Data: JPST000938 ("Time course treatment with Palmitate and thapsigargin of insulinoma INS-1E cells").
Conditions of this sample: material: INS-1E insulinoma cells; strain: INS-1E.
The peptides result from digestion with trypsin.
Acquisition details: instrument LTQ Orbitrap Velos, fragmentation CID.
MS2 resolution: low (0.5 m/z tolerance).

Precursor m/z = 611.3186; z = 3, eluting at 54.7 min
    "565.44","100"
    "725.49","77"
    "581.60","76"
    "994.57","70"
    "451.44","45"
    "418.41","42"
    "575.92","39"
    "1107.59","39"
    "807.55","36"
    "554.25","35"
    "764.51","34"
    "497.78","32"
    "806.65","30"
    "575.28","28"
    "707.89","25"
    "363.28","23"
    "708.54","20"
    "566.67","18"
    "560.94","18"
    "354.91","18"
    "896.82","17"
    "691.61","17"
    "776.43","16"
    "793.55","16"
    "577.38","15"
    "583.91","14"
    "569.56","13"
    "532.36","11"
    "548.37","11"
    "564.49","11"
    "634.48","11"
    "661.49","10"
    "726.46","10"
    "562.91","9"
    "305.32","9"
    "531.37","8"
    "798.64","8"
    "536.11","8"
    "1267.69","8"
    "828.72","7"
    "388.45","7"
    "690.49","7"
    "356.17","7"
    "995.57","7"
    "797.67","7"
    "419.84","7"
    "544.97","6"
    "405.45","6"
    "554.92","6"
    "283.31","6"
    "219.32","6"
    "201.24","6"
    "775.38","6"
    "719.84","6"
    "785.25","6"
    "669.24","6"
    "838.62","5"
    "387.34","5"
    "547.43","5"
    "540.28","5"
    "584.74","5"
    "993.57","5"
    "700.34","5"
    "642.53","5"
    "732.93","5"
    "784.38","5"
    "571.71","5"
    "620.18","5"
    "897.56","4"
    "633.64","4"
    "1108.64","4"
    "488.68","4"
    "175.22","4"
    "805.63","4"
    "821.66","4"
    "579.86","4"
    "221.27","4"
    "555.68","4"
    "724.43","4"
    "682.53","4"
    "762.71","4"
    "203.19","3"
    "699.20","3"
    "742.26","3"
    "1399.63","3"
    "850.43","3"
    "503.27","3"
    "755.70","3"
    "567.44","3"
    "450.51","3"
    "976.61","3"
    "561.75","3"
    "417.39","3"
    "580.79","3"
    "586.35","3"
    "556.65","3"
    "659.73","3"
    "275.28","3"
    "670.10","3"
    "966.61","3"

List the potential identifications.
  (itraq8)-INEDW(diox)LC(cam)NK(itraq8) (0.90)

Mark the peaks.
283.31 is y2^2, 363.28 is y3^2, 418.41 is b1, 419.84 is y4^2, 451.44 is y1, 497.78 is b5^2, 532.36 is b2, 547.43 is y2-18, 548.37 is y2-17, 554.25 is b6^2, 565.44 is y2, 577.38 is y6-18^2, 586.35 is y6^2, 634.48 is b7^2, 661.49 is b3, 691.61 is b8^2, 707.89 is y8^2, 725.49 is y3, 726.46 is y3 13C, 776.43 is b4, 838.62 is y4, 994.57 is b5, 995.57 is b5 13C, 1107.59 is b6, 1108.64 is b6 13C, 1267.69 is b7

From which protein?
RNA-binding protein 10 (Rbm10, P70501, Rattus norvegicus), residues 136 to 144.

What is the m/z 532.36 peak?
m/z 532.36 is b2: the first 2 residues (IN), charge 1+.